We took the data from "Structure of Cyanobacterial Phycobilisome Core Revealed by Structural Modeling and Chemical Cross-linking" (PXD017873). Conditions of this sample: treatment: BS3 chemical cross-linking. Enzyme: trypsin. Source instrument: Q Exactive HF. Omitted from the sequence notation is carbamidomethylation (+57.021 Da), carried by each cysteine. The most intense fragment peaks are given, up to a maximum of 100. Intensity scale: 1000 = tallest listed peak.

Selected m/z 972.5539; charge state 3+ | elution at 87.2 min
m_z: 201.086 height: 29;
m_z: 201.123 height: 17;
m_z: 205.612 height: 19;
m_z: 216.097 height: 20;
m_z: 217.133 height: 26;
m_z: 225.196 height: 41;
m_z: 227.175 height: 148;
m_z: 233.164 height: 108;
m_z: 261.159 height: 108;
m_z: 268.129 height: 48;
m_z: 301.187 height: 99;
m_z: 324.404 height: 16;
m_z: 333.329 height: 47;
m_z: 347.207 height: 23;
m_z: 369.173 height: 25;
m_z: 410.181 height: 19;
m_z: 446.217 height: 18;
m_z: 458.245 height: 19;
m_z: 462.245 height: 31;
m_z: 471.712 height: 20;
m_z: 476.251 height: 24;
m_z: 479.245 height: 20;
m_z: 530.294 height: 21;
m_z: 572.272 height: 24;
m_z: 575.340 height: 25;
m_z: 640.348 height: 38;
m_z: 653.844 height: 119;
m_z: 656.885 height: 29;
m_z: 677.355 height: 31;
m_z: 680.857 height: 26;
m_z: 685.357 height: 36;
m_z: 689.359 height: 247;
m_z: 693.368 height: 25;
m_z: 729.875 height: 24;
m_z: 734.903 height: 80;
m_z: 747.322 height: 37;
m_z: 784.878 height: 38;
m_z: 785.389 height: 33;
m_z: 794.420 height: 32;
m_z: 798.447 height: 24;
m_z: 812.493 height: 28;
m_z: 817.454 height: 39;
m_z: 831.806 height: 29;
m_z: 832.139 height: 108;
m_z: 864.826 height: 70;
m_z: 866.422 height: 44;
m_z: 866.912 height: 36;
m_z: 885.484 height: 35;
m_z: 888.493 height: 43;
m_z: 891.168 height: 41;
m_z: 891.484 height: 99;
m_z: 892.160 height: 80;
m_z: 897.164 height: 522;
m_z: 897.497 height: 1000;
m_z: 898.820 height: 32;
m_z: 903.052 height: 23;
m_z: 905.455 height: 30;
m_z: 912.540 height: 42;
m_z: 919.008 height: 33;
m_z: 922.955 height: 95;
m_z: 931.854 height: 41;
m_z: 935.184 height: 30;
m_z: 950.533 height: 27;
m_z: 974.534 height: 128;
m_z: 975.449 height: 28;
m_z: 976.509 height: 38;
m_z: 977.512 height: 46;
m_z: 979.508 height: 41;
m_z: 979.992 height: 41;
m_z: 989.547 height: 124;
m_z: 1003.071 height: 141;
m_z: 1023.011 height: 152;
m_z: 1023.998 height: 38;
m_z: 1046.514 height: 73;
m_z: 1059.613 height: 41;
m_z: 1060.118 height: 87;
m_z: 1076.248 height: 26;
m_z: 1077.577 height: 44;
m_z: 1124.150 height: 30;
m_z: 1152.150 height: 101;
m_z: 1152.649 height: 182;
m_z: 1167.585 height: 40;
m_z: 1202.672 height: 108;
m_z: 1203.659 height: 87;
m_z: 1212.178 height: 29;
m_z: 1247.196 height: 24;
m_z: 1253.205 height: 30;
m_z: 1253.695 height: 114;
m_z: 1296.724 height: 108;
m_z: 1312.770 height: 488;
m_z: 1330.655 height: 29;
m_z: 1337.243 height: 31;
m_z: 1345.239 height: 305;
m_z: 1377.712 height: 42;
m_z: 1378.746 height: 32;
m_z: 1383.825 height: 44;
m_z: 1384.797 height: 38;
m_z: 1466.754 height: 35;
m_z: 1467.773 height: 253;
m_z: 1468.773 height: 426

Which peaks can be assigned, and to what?
y4 (462.245) | y5 +I (575.340) | y7 +LE (817.454) | y8 +A (888.493) | y9 +T (989.547) | y12 +PLL (1312.770) | y12 2+ (656.885) | y13 +A (1383.825) | y19 2+ (1003.071) | y20 2+ +L (1059.613) | y22 2+ +GQ (1152.150) | y23 2+ +T (1202.672) | y24 2+ +T (1253.205) | y25 2+ +S (1296.724) | y26 2+ +P (1345.239) | y26 3+ (897.164) | b2 +IL (227.175) | b8 (798.447) | b10-H2O (950.533) | b14-NH3 (1378.746) | b25-H2O 2+ (1247.196) | int. SNHA (410.181) | int. PSTTGQ (572.272) | y26 3+ 13C (897.497) | y20 2+ 13C (1060.118) | y22 2+ 13C (1152.649)

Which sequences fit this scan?
ILPSTTGQLGILSNHAPLLTALEIGVMR
P(correct): 0.99
Lower-ranked matches: nothing close